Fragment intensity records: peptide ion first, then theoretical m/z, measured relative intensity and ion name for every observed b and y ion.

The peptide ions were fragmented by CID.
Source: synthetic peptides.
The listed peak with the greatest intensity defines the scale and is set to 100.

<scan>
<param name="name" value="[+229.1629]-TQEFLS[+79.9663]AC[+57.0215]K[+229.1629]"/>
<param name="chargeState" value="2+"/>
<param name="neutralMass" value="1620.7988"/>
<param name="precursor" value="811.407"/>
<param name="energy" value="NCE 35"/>
<mz>331.218 376.276 459.276 536.306 588.319 607.344 646.301 735.387 774.342 848.472 887.426 1034.494 1086.507 1163.537 1246.538</mz>
<height>11 30 13 26 58 100 3 42 33 39 4 21 3 3 12</height>
<ion>"b1" "y1" "b2" "y2" "b3" "y3" "y8++" "b4" "y4" "b5" "y5" "y6" "b7" "y7" "b8"</ion>
</scan>

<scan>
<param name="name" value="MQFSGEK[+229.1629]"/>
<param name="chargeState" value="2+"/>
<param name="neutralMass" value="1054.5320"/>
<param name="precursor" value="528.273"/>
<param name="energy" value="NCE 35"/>
<mz>260.106 376.276 398.724 407.175 462.753 494.207 505.318 551.228 562.340 649.372 680.271 796.440 924.499</mz>
<height>39 30 8 24 6 12 13 4 29 44 11 100 1</height>
<ion>"b2" "y1" "y5++" "b3" "y6++" "b4" "y2" "b5" "y3" "y4" "b6" "y5" "y6"</ion>
</scan>

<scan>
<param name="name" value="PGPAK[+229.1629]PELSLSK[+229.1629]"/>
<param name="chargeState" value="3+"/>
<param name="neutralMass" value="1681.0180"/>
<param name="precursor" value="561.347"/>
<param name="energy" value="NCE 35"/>
<mz>252.134 323.171 340.718 376.276 389.245 453.279 453.766 463.308 501.805 510.308 553.824 576.392 610.366 653.882 663.424 680.429 715.953 764.479 776.508 777.482 792.990 905.551 906.525 1002.603</mz>
<height>2 6 83 19 4 2 20 55 22 100 2 24 16 4 50 80 10 33 27 10 21 3 2 55</height>
<ion>"b3" "b4" "b5++" "y1" "b6++" "y6++" "b7++" "y2" "y7++" "b8++" "b9++" "y3" "b10++" "b11++" "y4" "b5" "y9++" "y10++" "y5" "b6" "y11++" "y6" "b7" "y7"</ion>
</scan>

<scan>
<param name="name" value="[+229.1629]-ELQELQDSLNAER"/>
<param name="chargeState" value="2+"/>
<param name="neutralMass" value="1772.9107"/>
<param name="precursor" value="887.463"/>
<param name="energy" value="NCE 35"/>
<mz>359.213 375.199 472.297 489.242 600.355 602.326 689.358 729.398 804.385 842.482 932.443 970.541 1045.527 1085.568 1172.600 1174.570 1285.684 1302.628 1399.727 1415.713 1470.764 1599.806</mz>
<height>19 2 17 6 20 4 100 37 11 20 11 15 23 77 6 13 10 9 5 13 3 9</height>
<ion>"b1" "y3" "b2" "y4" "b3" "y5" "y6" "b4" "y7" "b5" "y8" "b6" "y9" "b7" "b8" "y10" "b9" "y11" "b10" "y12" "b11" "b12"</ion>
</scan>

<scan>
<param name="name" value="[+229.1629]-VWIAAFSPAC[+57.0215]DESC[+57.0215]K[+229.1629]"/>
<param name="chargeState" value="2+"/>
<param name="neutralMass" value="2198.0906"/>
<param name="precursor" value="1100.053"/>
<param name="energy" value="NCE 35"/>
<mz>329.239 376.276 515.318 536.306 623.338 628.402 641.784 699.439 715.318 752.381 770.476 842.897 867.408 917.545 935.937 1004.577 1027.439 1172.667 1195.528 1282.561 1332.697 1429.629 1447.724 1500.666 1571.703 1576.767 1663.799 1684.787 1823.829 1870.867</mz>
<height>9 7 33 6 11 40 2 49 6 40 61 1 9 51 1 65 13 3 100 72 2 49 15 36 39 5 2 12 3 16</height>
<ion>"b1" "y1" "b2" "y2" "y3" "b3" "y9++" "b4" "y10++" "y4" "b5" "y13++" "y5" "b6" "y14++" "b7" "y6" "b9" "y8" "y9" "b10" "y10" "b11" "y11" "y12" "b12" "b13" "y13" "b14" "y14"</ion>
</scan>